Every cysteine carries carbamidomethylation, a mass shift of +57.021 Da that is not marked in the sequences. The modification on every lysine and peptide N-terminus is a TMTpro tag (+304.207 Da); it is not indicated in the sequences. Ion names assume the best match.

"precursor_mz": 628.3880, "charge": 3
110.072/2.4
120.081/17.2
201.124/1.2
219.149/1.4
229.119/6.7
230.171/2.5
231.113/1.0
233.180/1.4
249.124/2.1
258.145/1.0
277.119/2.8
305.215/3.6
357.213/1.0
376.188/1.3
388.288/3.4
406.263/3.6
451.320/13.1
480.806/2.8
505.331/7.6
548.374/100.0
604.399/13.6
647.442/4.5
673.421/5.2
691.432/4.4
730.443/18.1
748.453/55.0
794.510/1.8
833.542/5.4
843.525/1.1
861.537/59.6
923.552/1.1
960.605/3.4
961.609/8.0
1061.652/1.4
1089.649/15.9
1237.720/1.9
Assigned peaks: 451.320 [y1], 548.374 [y2], 647.442 [y3], 794.510 [y4], 923.552 [y5], 406.263 [b1], 505.331 [b2], 604.399 [b3], 691.432 [b4], 748.453 [b5], 861.537 [b6], 960.605 [b7], 1089.649 [b8], 673.421 [b4-H2O], 730.443 [b5-H2O], 843.525 [b6-H2O], 833.542 [a6], 1061.652 [a8], 201.124 [int(VE-CO)], 229.119 [int(VE)], 249.124 [int(EF-CO)], 258.145 [int(SGL)], 277.119 [int(EF)], 357.213 [int(VSGL)], 376.188 [int(VEF)], 120.081 [Imm-F], 305.215 [intact tag]
Likeliest peptide: TVVSGLVEFVPK (very strong, 99%)
Modified residues: only the fixed ones
Chemical formula: C76[13C]14H149N15[15N]4O23
Theoretical neutral mass: 1882.1425 Da
Intensity explained: 93%
Protein match: Tyrosine--tRNA ligase (YARS, A0A9F2WKI5)
Organism: Python bivittatus
Observed mass: 1882.142 Da

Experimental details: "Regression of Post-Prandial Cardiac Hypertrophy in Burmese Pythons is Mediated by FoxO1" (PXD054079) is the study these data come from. organism=Python bivittatus. Conditions of this sample: material: heart ventricle tissue; mixed: pooled feeding timepoints (TMT multiplex). Digestion enzyme: trypsin. These spectra were measured on Q Exactive HF-X. Peaks come from MaxQuant's processed lists, in which most multiply charged fragments are given as 1+.